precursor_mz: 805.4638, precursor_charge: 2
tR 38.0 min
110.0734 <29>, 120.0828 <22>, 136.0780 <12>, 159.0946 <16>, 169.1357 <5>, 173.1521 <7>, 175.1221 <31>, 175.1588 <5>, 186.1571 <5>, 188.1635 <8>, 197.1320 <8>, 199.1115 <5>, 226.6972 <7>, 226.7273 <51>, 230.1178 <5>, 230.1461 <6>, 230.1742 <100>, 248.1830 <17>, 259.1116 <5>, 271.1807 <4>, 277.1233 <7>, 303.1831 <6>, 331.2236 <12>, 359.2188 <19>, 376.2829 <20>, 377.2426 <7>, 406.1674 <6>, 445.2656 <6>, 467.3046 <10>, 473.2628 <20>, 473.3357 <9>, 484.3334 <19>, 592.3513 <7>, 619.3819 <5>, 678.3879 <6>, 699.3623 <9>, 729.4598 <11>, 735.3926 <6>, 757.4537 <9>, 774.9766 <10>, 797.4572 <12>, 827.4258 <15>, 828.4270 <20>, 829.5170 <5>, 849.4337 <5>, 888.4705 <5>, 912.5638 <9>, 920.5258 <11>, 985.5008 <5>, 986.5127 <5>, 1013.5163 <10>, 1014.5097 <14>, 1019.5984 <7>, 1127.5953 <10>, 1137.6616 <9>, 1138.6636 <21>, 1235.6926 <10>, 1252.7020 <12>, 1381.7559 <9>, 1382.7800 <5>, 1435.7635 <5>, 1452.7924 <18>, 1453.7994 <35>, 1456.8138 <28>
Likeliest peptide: [TMT6plex]-ENPEQWIPVLR
Chance of being right: 0.99
Elemental formula: C71[13C]4H117N18[15N]O20; Monoisotopic mass: 1608.8827 Da; Backbone bonds with an ion: 7 of 10; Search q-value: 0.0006; Residues whose order the peaks leave open: P3-E4, P8-L10
Matched peaks: 159.0946 = imm(W) | 175.1221 = y1 | 230.1742 = intact tag | 271.1807 = y2-NH3 | 331.2236 = a1 | 359.2188 = b1 | 445.2656 = a2 | 467.3046 = y4-NH3 | 473.2628 = b2 | 484.3334 = y4 | 699.3623 = b4 | 827.4258 = b5 | 985.5008 = a6 | 986.5127 = a6 M+1 | 1013.5163 = b6 | 1137.6616 = y9

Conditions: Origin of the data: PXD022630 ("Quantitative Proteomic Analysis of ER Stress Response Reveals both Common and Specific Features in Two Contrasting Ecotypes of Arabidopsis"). This sample is of Arabidopsis thaliana origin. Experimental condition: material: whole seedlings. Enzyme used for proteolysis: trypsin. Recorded with HCD fragmentation (instrument: Q Exactive).